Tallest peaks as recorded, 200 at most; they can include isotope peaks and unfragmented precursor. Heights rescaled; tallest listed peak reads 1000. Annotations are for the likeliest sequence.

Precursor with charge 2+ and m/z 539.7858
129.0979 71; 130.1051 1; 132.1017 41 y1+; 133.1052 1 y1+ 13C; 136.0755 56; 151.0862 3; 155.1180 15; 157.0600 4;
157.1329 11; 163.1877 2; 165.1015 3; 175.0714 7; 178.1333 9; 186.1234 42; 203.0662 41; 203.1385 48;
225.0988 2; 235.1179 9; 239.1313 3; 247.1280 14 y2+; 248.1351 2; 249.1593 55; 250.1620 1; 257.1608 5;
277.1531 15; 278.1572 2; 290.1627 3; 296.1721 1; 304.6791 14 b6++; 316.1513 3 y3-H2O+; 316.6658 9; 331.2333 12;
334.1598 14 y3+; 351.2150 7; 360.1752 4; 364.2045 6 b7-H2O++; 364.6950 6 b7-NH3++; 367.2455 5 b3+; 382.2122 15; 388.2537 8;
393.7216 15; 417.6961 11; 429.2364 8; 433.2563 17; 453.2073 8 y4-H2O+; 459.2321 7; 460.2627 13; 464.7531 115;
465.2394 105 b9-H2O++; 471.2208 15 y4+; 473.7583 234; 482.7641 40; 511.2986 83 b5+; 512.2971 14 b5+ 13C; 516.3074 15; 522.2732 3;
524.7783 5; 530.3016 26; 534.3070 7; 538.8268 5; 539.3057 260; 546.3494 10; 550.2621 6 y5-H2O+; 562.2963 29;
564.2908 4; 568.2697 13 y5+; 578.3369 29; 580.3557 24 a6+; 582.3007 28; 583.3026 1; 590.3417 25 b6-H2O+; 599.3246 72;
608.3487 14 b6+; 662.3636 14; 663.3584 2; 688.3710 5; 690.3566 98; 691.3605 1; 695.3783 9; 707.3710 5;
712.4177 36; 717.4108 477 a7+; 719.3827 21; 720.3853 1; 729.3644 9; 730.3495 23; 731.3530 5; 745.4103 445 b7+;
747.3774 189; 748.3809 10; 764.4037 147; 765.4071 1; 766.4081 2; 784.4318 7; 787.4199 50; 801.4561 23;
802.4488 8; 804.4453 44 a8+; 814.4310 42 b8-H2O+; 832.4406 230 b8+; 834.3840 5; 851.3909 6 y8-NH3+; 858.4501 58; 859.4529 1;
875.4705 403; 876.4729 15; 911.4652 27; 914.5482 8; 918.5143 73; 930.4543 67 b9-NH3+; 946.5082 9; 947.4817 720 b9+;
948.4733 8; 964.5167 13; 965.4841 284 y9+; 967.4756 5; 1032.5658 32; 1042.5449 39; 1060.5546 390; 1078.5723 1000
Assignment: LPRGSPHSDL, probability 0.99
Mods: none; Precursor mass error: +0.3 ppm; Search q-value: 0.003; Residues the ladder does not order: P2-R3, G4-S5

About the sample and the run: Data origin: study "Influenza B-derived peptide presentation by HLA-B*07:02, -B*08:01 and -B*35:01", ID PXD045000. The biological material was derived from Homo sapiens. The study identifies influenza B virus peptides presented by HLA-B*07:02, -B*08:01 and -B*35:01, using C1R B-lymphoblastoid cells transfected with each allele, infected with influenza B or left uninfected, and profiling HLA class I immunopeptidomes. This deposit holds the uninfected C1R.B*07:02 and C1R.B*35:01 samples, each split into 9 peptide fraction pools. Measurement was carried out with no protease digestion. The instrument was Q Exactive.